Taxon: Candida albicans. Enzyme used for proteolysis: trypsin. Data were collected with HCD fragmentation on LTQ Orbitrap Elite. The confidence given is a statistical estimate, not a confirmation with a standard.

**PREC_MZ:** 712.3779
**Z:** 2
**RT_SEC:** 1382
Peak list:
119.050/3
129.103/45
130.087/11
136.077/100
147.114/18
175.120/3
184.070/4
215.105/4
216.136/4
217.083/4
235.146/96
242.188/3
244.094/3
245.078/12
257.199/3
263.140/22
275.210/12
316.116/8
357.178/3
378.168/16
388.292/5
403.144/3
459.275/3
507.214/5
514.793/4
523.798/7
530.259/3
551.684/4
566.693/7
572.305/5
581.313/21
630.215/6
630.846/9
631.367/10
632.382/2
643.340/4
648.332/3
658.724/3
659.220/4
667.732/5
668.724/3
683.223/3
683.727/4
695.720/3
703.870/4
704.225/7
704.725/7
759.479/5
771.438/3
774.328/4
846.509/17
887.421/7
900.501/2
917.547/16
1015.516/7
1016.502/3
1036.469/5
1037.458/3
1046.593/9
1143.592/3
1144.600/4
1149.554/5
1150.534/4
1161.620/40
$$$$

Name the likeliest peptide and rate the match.
YVDEASKNELKK
Confidence: very strong
Lower-ranked matches: none close

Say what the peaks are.
147.114 -> y1, 275.210 -> y2, 388.292 -> y3, 759.479 -> y6, 846.509 -> y7, 917.547 -> y8, 459.275 -> y8^2, 1046.593 -> y9, 523.798 -> y9^2, 1161.620 -> y10, 581.313 -> y10^2, 630.846 -> y11^2, 263.140 -> b2, 378.168 -> b3, 507.214 -> b4, 1036.469 -> b9, 1149.554 -> b10, 129.103 -> y1-H2O, 130.087 -> y1-NH3, 257.199 -> y2-H2O, 514.793 -> y9-H2O^2, 1144.600 -> y10-NH3, 572.305 -> y10-H2O^2, 235.146 -> a2, 703.870 -> precursor-NH3^2, 215.105 -> internal VD, 216.136 -> internal SK, 217.083 -> internal DE-CO, 242.188 -> internal LK, 244.094 -> internal NE, 245.078 -> internal DE, 316.116 -> internal DEA, 357.178 -> internal NEL, 136.077 -> Y immonium